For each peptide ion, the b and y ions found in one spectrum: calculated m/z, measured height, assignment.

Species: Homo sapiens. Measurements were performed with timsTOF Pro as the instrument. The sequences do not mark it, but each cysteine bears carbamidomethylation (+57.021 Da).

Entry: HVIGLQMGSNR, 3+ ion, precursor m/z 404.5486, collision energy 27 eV
* (237.1346; 39) <b2>
* (289.1619; 60) <y2>
* (350.2187; 47) <b3>
* (376.1939; 53) <y3>
* (407.2401; 66) <b4>
* (433.2154; 100) <y4>
* (520.3242; 44) <b5>
* (564.2559; 67) <y5>
* (648.3828; 43) <b6>
* (692.3145; 44) <y6>

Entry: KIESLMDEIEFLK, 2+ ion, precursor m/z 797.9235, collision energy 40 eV
* (242.1863; 40) <b2>
* (260.1969; 41) <y2>
* (371.2289; 40) <b3>
* (407.2653; 72) <y3>
* (458.2609; 24) <b4>
* (536.3079; 99) <y4>
* (571.3450; 100) <b5>
* (649.3920; 43) <y5>
* (702.3855; 33) <b6>
* (778.4345; 37) <y6>
* (817.4124; 6) <b7>
* (893.4615; 94) <y7>
* (946.4550; 38) <b8>
* (1024.5020; 90) <y8>
* (1059.5391; 33) <b9>
* (1137.5861; 29) <y9>
* (1188.5817; 49) <b10>
* (1224.6180; 19) <y10>
* (1335.6500; 41) <b11>
* (1353.6606; 86) <y11>
* (1448.7341; 45) <b12>
* (1466.7448; 45) <y12>

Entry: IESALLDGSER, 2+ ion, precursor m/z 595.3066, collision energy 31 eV
* (243.1339; 36) <b2>
* (330.1660; 25) <b3>
* (401.2031; 48) <b4>
* (448.2150; 100) <y4>
* (514.2871; 64) <b5>
* (563.2420; 68) <y5>
* (676.3260; 28) <y6>
* (742.3981; 35) <b7>
* (789.4101; 72) <y7>
* (799.4196; 28) <b8>
* (860.4472; 60) <y8>
* (947.4792; 43) <y9>
* (1076.5219; 36) <y10>

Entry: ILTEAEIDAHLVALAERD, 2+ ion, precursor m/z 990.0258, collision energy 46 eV
* (290.1459; 63) <y2>
* (328.2231; 15) <b3>
* (419.1885; 44) <y3>
* (457.2657; 49) <b4>
* (490.2256; 29) <y4>
* (528.3028; 65) <b5>
* (603.3097; 25) <y5>
* (657.3454; 62) <b6>
* (674.3468; 100) <y6>
* (770.4294; 30) <b7>
* (773.4152; 91) <y7>
* (885.4564; 30) <b8>
* (886.4993; 42) <y8>
* (956.4935; 44) <b9>
* (1023.5582; 30) <y9>
* (1093.5524; 19) <b10>
* (1094.5953; 73) <y10>
* (1206.6365; 35) <b11>
* (1209.6222; 40) <y11>
* (1305.7048; 23) <b12>
* (1322.7063; 25) <y12>
* (1376.7421; 29) <b13>
* (1451.7489; 40) <y13>
* (1522.7860; 23) <y14>

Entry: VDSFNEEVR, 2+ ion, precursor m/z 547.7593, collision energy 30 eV
* (403.2299; 100) <y3>
* (532.2725; 91) <y4>
* (646.3155; 42) <y5>
* (793.3839; 28) <y6>
* (880.4159; 42) <y7>
* (995.4429; 47) <y8>

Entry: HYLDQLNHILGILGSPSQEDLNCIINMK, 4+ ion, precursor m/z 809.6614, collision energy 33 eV
* (389.7011; 28) <y6++>
* (392.1962; 36) <y3>
* (505.2803; 32) <y4>
* (511.2462; 42) <b8++>
* (529.2405; 20) <b4>
* (567.7881; 46) <b9++>
* (618.3643; 71) <y5>
* (624.3302; 43) <b10++>
* (652.8409; 43) <b11++>
* (657.2991; 17) <b5>
* (709.3830; 58) <b12++>
* (765.9250; 100) <b13++>
* (770.3832; 31) <b6>
* (778.3950; 31) <y6>
* (781.3711; 38) <y13++>
* (794.4357; 38) <b14++>
* (837.9517; 59) <b15++>
* (853.3978; 51) <y15++>
* (884.4261; 30) <b7>
* (892.4379; 51) <y7>
* (929.9941; 49) <b17++>
* (1005.5220; 26) <y8>
* (1021.4850; 4) <b8>
* (1116.0582; 34) <b20++>
* (1120.5490; 33) <y9>
* (1134.5691; 39) <b9>
* (1229.6217; 41) <b22++>
* (1249.5916; 35) <y10>
* (1309.6370; 20) <b23++>
* (1377.6501; 30) <y11>